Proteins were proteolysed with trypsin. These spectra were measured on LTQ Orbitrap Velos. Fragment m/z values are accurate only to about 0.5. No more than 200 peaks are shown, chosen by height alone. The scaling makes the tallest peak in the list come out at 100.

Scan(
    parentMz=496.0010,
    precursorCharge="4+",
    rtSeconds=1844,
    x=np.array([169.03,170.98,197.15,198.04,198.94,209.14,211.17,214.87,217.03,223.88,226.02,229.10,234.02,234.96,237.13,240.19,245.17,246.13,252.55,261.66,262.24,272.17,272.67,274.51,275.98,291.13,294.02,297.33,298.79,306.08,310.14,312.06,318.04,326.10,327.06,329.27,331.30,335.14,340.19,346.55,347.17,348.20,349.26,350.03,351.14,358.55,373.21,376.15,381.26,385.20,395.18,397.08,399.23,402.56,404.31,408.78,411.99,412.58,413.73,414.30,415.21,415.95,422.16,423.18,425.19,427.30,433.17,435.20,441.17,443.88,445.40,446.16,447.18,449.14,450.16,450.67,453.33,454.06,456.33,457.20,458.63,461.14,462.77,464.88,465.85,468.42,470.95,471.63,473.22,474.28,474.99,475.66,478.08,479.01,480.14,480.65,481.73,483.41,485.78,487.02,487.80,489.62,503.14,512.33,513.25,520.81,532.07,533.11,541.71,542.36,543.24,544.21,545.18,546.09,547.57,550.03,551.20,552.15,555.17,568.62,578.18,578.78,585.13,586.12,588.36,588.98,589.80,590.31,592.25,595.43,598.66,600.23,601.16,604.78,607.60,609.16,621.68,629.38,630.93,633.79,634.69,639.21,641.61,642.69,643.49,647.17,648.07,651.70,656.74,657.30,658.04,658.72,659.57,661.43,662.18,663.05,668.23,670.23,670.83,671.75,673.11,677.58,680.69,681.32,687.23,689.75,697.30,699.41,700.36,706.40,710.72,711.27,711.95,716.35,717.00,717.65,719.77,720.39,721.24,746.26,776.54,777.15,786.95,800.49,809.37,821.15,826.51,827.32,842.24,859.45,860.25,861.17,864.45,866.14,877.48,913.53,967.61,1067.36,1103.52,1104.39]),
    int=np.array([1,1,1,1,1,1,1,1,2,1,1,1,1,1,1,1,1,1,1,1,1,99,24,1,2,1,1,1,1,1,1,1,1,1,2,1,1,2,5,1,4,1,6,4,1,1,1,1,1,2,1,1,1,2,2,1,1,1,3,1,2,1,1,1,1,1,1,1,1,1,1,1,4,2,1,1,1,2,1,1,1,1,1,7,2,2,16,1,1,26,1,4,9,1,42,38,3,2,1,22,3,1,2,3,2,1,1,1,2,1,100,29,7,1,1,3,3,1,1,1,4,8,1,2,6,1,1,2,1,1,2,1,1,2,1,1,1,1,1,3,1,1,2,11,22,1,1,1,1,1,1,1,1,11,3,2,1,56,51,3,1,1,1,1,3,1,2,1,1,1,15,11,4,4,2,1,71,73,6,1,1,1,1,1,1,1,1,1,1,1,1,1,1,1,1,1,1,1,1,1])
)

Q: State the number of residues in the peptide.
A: The peptide has 18 residues.

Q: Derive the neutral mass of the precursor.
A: First m/z − 1.00728, then × 4: 1979.975 Da.

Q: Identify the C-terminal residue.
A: K, that is, lysine.

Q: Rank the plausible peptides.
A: HVPDTFEGHFDGVPVISK
Probability: 0.99

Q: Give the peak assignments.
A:
mz,ion
347.17,y3
543.24,y5
272.17,y5++
716.35,y13++
478.08,y13+++
349.26,b6++
413.73,b7++
670.23,b12++
719.77,b13++
480.14,b13+++
661.43,b12-H2O++
710.72,b13-H2O++
474.28,b13-H2O+++
642.69,y12++ or y6
544.21,y5 isotope

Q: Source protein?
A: Inter-alpha-trypsin inhibitor heavy chain H2 (ITIH2, P19823), residues 225 to 242.

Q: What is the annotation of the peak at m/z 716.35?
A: m/z 716.35, ion y13++, the last 13 residues (FEGHFDGVPVISK), charge 2+.

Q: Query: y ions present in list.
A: y3, y5 and y13.

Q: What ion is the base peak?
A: The identity of the m/z 543.24 peak is y5: the last 5 residues (PVISK), charge 1+.